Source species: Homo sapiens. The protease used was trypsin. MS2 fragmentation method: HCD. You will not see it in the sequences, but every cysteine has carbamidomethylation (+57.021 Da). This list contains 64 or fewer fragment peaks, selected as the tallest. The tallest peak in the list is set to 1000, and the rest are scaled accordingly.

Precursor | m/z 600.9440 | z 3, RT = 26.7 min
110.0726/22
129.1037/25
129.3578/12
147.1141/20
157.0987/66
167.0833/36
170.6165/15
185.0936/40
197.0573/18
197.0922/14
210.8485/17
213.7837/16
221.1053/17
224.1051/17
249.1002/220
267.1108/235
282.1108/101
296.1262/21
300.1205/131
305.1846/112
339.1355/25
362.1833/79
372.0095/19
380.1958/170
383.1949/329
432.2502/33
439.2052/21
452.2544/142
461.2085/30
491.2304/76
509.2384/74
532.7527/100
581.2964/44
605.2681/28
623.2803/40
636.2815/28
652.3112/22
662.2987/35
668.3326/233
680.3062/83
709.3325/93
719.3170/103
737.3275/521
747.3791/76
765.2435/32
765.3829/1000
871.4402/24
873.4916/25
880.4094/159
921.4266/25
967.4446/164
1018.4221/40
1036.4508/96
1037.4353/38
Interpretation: EHIEGGGGPSDPSEFGTK
Confidence in the match: 99%
Alternatives: -
Modified residues: none; Chemical formula: C76H113N21O30; Mass error: +7.7 ppm; Intensity explained: 92%; Bond coverage: 14 of 17; Order taken from the database: E1-H2, G16-T17
Peak identities: 110.0726 [Imm-H] | 129.1037 [y1-H2O] | 147.1141 [y1] | 157.0987 [int(PS-CO)] | 167.0833 [int(PS-H2O)] | 185.0936 [int(PS)] | 249.1002 [b2-H2O] | 267.1108 [b2] | 282.1108 [int(PSD-H2O)] | 300.1205 [int(PSD)] | 305.1846 [y3] | 362.1833 [b3-H2O] | 380.1958 [b3] | 383.1949 [y7^2] | 452.2544 [y4] | 461.2085 [b10^2] | 491.2304 [b4-H2O] | 509.2384 [b4] | 532.7527 [y10^2] | 581.2964 [y5] | 605.2681 [b6-H2O] | 623.2803 [b6] | 652.3112 [a7] | 662.2987 [b7-H2O] | 668.3326 [y6] | 680.3062 [b7] | 709.3325 [a8] | 719.3170 [b8-H2O] | 737.3275 [b8] | 747.3791 [y7-H2O] | 765.3829 [y7] | 880.4094 [y8] | 967.4446 [y9] | 1018.4221 [b11-H2O] | 1036.4508 [b11]